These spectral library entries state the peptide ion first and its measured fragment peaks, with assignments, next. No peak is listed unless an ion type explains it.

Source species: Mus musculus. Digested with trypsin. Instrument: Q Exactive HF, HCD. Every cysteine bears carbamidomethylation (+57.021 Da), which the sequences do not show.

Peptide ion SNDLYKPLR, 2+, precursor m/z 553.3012
[
    pk 136.075 806 = Y immonium
    pk 158.092 102 = y1-NH3
    pk 175.119 999 = y1
    pk 185.055 73 = b2-NH3
    pk 202.081 362 = b2
    pk 317.108 687 = b3
    pk 385.254 476 = y3
    pk 513.349 337 = y4
    pk 676.413 617 = y5
    pk 789.500 117 = y6
]
Conf.: secure, 99%

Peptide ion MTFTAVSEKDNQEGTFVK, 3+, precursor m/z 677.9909
[
    pk 120.081 999 = F immonium
    pk 129.102 727 = y1-H2O
    pk 130.086 178 = y1-NH3
    pk 147.112 309 = y1
    pk 205.099 334 = a2
    pk 215.084 215 = b2-H2O
    pk 228.169 26 = y2-H2O
    pk 233.094 223 = b2
    pk 240.134 41 = int(AVS-H2O)
    pk 246.180 108 = y2
    pk 258.144 30 = int(AVS)
    pk 272.162 30 = int(TAV)
    pk 302.149 124 = int(FTA-H2O)
    pk 320.159 48 = int(FTA)
    pk 362.152 56 = b3-H2O
    pk 393.248 52 = y3
    pk 421.204 28 = int(TFTA)
    pk 551.317 133 = y5
    pk 680.355 54 = y6
    pk 691.332 122 = y12++
    pk 740.866 47 = y13++
    pk 776.383 35 = y14++
    pk 826.911 55 = y15++
    pk 900.445 33 = y16++
    pk 922.456 90 = y8
    pk 1037.484 144 = y9
    pk 1165.578 89 = y10
    pk 1294.622 42 = y11
    pk 1381.659 158 = y12
]
Conf.: secure, 99%